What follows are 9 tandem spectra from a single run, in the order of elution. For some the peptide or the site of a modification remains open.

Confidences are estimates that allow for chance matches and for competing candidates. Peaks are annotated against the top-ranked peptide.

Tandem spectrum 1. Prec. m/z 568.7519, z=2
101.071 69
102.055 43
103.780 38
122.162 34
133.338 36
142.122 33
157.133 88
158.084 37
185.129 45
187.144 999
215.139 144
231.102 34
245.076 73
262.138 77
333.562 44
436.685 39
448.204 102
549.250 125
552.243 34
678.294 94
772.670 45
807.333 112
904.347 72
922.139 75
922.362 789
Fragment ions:
mz,ion
102.055,immonium E
187.144,a2
215.139,b2
245.076,int. DE
262.138,y2
448.204,y4
549.250,y5
678.294,y6
807.333,y7
904.347,y8-H2O
922.362,y8
Best hit: TIDEETGEDK
Confidence: secure, 99%
Mods: none
Observed mass: 1135.489 Da

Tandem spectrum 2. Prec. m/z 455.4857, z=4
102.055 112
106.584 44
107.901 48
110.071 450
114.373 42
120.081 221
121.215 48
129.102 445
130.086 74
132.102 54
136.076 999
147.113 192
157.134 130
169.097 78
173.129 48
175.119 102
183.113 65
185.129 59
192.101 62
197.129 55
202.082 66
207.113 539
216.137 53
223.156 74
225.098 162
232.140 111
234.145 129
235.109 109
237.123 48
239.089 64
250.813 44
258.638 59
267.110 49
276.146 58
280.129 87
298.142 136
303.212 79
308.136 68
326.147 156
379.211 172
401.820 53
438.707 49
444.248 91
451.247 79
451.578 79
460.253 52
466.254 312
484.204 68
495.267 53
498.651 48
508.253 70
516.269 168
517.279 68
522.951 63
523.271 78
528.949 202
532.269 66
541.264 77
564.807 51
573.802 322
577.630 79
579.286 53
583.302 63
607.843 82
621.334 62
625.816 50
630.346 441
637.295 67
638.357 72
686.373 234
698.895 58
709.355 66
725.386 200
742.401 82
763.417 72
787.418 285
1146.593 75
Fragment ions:
mz,ion
110.071,immonium H
120.081,immonium F
136.076,immonium Y
175.119,y1
207.113,a2
225.098,int. SH
232.140,y2
235.109,b2
258.638,y4++
308.136,int. TSH-H2O
326.147,int. TSH
379.211,y3
466.254,y12+++
495.267,y13+++
508.253,b9-NH3++
516.269,y4
528.949,y14+++
564.807,y10-H2O++
573.802,y10++
583.302,y15+++
621.334,y11-H2O++
630.346,y11++
686.373,y6
742.401,y13++
787.418,y7
1146.593,y10
Best hit: AYTSHLSSK[Carbamidomethyl]TGLHFGR
Confidence: favoured, 70%
Other contenders: something else, outside chance, 30%
Observed mass: 1817.914 Da

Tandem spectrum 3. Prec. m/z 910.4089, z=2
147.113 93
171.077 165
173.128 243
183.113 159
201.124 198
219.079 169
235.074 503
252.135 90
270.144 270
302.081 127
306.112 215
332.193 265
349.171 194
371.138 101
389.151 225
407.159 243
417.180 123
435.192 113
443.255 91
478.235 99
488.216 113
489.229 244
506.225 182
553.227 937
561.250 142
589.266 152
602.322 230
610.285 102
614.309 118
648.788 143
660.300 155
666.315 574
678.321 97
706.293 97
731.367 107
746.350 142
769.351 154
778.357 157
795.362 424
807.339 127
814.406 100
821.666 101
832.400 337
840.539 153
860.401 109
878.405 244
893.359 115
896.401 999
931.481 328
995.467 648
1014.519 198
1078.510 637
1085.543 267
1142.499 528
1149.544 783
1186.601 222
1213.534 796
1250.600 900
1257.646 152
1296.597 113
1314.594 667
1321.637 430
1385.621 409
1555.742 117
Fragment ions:
mz,ion
147.113,y1
173.128,a2
183.113,b2-H2O
201.124,b2
270.144,b3-H2O
306.112,int. SM[Oxidation]A
349.171,y3
407.159,int. TSM[Oxidation]A
417.180,b4-H2O
435.192,b4
478.235,a5
488.216,b5-H2O
506.225,b5
589.266,b6-H2O
648.788,y12-H2O++
660.300,b7-H2O
678.321,b7
878.405,prec-CH4SO++
1142.499,y10
1213.534,y11
1296.597,y12-H2O
1314.594,y12
1385.621,y13
Best hit: VTSM[Oxidation]ATAMVTELGM[Dioxidation]SDK
Confidence: outside chance, 25%
Other contenders: VTSM[Oxidation]ATAM[Dioxidation]VTELGMSDK, outside chance, 10%; something else, favoured, 65%
Same sequence; the site is what is uncertain.
Observed mass: 1818.803 Da

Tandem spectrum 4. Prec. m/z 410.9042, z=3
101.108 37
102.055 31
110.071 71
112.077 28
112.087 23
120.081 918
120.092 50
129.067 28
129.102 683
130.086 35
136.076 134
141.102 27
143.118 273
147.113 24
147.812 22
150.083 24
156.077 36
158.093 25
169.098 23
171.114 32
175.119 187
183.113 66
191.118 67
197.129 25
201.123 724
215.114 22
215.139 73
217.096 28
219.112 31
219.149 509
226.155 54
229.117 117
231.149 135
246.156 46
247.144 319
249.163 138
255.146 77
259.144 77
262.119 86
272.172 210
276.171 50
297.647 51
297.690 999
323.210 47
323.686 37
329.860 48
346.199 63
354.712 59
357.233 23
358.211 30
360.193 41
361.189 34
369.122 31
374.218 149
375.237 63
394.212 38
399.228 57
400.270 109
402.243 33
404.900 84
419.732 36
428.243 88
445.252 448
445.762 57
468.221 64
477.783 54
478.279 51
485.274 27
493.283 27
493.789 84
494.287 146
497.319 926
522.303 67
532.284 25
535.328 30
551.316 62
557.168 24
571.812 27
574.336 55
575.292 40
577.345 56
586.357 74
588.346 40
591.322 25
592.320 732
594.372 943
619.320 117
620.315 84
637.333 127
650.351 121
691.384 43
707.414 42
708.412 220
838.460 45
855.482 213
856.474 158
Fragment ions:
mz,ion
101.108,a1
112.087,immonium R-NH3
120.081,immonium F
158.093,y1-NH3
175.119,y1
219.149,int. FV-CO
226.155,int. PK
247.144,int. FV
249.163,y4++
255.146,y2-NH3
259.144,b2-NH3
262.119,int. FN
272.172,y2
276.171,b2
297.690,y5++
323.210,int. PPK
346.199,y6-NH3++
354.712,y6++
357.233,b3-H2O
358.211,b3-NH3
361.189,int. VFN
375.237,b3
394.212,int. FVF
400.270,y3
404.900,prec-NH3+++
419.732,y7-NH3++
428.243,y7++
477.783,y8++
497.319,y4
522.303,b4
551.316,y9++
577.345,y5-NH3
594.372,y5
619.320,b5-NH3
691.384,y6-NH3
708.412,y6
838.460,y7-NH3
855.482,y7
Best hit: KFVFNPPKPR picked at isotope +1
Confidence: favoured, 70%
Other contenders: something else, outside chance, 30%
Observed mass: 1229.691 Da (M+1 peak)

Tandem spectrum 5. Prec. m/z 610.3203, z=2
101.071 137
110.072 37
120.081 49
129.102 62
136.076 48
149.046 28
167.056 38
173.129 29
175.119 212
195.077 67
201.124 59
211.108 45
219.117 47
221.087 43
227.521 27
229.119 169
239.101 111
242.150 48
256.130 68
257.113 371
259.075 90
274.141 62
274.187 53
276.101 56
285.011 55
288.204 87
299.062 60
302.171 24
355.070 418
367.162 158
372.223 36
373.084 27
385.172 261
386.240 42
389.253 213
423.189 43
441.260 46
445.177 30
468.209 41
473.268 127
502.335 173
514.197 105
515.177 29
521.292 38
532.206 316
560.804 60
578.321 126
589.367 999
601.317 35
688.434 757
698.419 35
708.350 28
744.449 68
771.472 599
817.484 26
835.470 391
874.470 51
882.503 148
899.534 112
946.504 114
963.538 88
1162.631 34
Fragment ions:
mz,ion
101.071,immonium Q
173.129,int. SL-CO
175.119,y1
201.124,int. SL
229.119,a2
239.101,b2-H2O
242.150,int. LQ
257.113,b2
276.101,int. QM[Oxidation]
288.204,y2
302.171,int. SLT
367.162,b3-H2O
372.223,y3-NH3
385.172,b3
389.253,y3
468.209,b4-CH4SO
502.335,y4
514.197,b4-H2O
515.177,b4-NH3
532.206,b4
578.321,prec-CH4SO++
589.367,y5
601.317,prec-H2O++
688.434,y6
771.472,y7-CH4SO
835.470,y7
899.534,y8-CH4SO
946.504,y8-NH3
963.538,y8
Best hit: [Formyl]-DLQM[Oxidation]VSLTLR
Confidence: uncertain, 55%
Other contenders: something else, uncertain, 45%
Observed mass: 1218.626 Da

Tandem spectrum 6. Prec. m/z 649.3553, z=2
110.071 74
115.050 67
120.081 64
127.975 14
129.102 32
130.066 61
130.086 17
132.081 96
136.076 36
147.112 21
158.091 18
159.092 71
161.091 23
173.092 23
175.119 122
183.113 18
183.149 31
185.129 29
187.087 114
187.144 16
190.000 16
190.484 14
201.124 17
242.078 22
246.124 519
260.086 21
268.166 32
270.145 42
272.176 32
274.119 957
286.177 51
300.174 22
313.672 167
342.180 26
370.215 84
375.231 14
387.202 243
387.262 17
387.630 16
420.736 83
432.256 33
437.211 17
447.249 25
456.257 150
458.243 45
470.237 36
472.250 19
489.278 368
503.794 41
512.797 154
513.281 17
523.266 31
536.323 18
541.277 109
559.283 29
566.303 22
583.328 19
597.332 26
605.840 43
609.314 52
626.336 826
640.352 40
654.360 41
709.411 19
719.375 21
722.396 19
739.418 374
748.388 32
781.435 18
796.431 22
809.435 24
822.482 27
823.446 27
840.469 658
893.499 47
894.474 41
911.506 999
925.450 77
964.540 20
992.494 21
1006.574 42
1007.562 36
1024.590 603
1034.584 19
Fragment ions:
mz,ion
110.071,immonium H
115.050,int. GG
158.091,y1-NH3
159.092,immonium W
173.092,int. AT
175.119,y1
183.113,int. SI-H2O
185.129,int. LA
201.124,int. SI
246.124,a2
268.166,int. LAT-H2O
274.119,b2
286.177,int. LAT
313.672,y6++
370.215,y7++
375.231,y3
387.202,b3
420.736,y8++
432.256,y4
447.249,y9-H2O++
456.257,y9++
458.243,b4
472.250,y5-NH3
489.278,y5
503.794,y10-H2O++
512.797,y10++
541.277,b5-H2O
559.283,b5
597.332,y11-NH3++
605.840,y11++
609.314,y6-NH3
626.336,y6
640.352,prec-H2O++
654.360,b6-H2O
722.396,y7-NH3
739.418,y7
781.435,a7
809.435,b7
823.446,y8-NH3
840.469,y8
893.499,y9-H2O
894.474,y9-NH3
911.506,y9
992.494,b10-H2O
1006.574,y10-H2O
1007.562,y10-NH3
1024.590,y10
Best hit: SWLATIHGGSIR
Confidence: secure, 99%
Mods: none
Observed mass: 1296.696 Da

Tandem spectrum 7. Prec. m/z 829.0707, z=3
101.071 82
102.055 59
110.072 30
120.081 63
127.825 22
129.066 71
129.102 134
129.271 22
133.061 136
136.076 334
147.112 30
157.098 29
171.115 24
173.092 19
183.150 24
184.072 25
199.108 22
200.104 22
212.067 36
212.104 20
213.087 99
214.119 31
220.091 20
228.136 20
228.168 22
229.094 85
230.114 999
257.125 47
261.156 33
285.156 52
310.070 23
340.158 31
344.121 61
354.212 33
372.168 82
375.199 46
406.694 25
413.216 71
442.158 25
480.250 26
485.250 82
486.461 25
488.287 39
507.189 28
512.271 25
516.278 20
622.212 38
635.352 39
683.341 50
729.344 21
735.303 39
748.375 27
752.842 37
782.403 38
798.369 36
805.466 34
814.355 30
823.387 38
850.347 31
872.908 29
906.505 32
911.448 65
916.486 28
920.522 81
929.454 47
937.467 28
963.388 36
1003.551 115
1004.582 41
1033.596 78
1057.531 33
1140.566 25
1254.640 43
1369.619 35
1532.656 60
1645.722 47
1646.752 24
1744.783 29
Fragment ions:
mz,ion
101.071,immonium Q
129.066,int. GA
129.102,int. VG-CO
133.061,y1
136.076,immonium Y
157.098,int. VG
200.104,int. AQ
212.067,b2-NH3
212.104,y2-H2O
213.087,y2-NH3
214.119,int. GVG
228.136,int. VGA
229.094,b2
230.114,y2
257.125,int. GAQ
285.156,int. GVGA
344.121,b3
507.189,b4
622.212,b5
735.303,b6
823.387,b13++
872.908,b14++
1532.656,b12
1645.722,b13
Best hit: NNDYDLDLKYDYLVVGVGAQPN
Confidence: secure, 99%
Mods: none
Observed mass: 2484.190 Da

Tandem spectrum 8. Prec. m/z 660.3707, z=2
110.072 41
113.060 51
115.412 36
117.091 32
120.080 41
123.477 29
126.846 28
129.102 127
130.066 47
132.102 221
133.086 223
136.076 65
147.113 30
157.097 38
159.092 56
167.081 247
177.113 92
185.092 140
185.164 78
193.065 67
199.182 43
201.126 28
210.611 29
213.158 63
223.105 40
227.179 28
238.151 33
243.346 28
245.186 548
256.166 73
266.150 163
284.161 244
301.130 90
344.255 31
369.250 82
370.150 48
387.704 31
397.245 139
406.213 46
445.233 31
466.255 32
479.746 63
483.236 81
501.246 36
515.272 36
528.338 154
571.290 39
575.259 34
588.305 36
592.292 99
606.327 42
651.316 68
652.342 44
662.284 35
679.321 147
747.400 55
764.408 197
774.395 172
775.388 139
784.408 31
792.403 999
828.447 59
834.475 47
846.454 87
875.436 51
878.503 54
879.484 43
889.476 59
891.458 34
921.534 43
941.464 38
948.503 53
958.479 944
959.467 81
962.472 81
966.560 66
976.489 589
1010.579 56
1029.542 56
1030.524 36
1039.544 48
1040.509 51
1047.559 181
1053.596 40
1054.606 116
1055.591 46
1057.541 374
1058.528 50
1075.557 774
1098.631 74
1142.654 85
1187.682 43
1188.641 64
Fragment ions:
mz,ion
132.102,y1
136.076,immonium Y
157.097,int. PS-CO
159.092,immonium W
167.081,int. PS-H2O
185.092,int. PS
185.164,int. VL-CO
201.126,int. SL
213.158,int. VL
245.186,y2
266.150,int. PSV-H2O
284.161,int. PSV
301.130,int. NW
344.255,y3
387.704,b6-H2O++
397.245,int. LPSV
406.213,b3
445.233,b7++
479.746,b8-H2O++
501.246,int. NWSL
528.338,y5
575.259,b4-NH3
592.292,b4
679.321,b5
764.408,a6
774.395,b6-H2O
792.403,b6
958.479,b8-H2O
959.467,b8-NH3
976.489,b8
1047.559,a9
1057.541,b9-H2O
1058.528,b9-NH3
1075.557,b9
1188.641,b10
Best hit: KYNWSLPSVLL
Confidence: secure, 99%
Mods: none
Observed mass: 1318.727 Da

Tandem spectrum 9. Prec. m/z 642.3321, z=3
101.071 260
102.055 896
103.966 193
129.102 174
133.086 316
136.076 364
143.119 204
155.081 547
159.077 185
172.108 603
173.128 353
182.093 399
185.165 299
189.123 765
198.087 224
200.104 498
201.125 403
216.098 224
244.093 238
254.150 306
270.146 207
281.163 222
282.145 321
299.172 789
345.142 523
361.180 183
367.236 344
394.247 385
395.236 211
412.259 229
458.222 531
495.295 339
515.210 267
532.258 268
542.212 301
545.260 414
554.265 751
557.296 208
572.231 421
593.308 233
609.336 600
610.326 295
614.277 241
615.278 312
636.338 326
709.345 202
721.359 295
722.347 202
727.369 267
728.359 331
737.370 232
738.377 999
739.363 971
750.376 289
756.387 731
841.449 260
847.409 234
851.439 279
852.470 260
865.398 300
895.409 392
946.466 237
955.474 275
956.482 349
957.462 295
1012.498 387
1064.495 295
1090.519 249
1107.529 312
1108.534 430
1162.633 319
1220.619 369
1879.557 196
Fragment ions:
mz,ion
101.071,a1
102.055,immonium E
172.108,a2
182.093,b2-H2O
189.123,y2
198.087,int. GAS-H2O
200.104,b2
216.098,int. GAS
281.163,b3-H2O
282.145,b3-NH3
299.172,b3
345.142,int. TNE
394.247,b4-H2O
395.236,b4-NH3
412.259,b4
458.222,int. ITNE
495.295,b5-H2O
609.336,b6-H2O
610.326,b6-NH3
636.338,prec-H2O+++
738.377,b7-H2O
739.363,b7-NH3
756.387,b7
957.462,y10
1090.519,b10-NH3
1107.529,b10
1108.534,b10 13C
1220.619,b11
Best hit: QAVITNELVDIITGASSLG plus an aluminium ion in place of three protons (+23.958 Da), site not determined
Confidence: uncertain, 40%
Other contenders: something else, uncertain, 60%
Observed mass: 1923.974 Da

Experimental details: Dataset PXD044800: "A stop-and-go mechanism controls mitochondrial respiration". Sample source (organism): Saccharomyces cerevisiae. Conditions of this sample: material: mitochondria. The enzyme used for digestion was trypsin. Instrument used: Orbitrap Exploris 480.